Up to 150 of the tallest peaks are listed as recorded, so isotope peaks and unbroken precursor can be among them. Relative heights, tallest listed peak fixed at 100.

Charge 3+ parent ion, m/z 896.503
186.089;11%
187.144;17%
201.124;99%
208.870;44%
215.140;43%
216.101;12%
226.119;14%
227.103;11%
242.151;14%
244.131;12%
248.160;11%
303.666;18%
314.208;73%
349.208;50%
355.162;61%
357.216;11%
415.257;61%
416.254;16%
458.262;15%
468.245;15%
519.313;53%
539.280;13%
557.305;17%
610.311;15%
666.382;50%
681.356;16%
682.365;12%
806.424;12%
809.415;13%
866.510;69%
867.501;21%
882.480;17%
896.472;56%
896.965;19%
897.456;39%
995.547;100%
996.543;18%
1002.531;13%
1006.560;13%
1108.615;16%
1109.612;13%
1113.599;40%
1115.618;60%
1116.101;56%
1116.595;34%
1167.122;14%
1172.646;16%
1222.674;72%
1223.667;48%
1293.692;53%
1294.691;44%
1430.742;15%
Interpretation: SLLTPEQIAAAQK[Carbamyl]ANLESLFGLTTK, probability 75%; or [Carbamyl]-SLLTPEQIAAAQKANLESLFGLTTK, probability 10%
Too few site-determining ions to place the modification firmly.
Peak annotations for the leading candidate: 186.09 is internal AN | 187.14 is internal LT-CO | 201.12 is b2 | 215.14 is internal LT | 227.10 is internal PE | 242.15 is internal QI | 248.16 is y2 | 314.21 is b3 | 349.21 is y3 | 355.16 is internal PEQ | 415.26 is b4 | 468.25 is internal PEQI | 519.31 is y5 | 539.28 is internal PEQIA | 666.38 is y6 | 866.51 is y8 | 882.48 is b8 | 995.55 is y9 | 996.54 is y9 isotope | 1002.53 is b19-H2O++ | 1006.56 is b10-H2O | 1108.62 is y10 | 1109.61 is y10 isotope | 1113.60 is b21++ | 1222.67 is y11 | 1223.67 is y11 isotope | 1293.69 is y12 | 1294.69 is y12 isotope

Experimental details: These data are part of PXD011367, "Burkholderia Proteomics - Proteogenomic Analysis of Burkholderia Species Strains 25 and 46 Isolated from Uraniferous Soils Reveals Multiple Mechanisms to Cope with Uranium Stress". Species: Burkholderia sp. H5.7(2011). Sample conditions: strain: SRS-46; genome: SAMN08567954; material: cells; treatment: uranyl nitrate; dose: 1000 µM uranium; time: 1 day; medium: 4 M medium with 0.04% yeast extract. Proteins were cut into peptides with trypsin. Measurements were performed with Q Exactive as the instrument.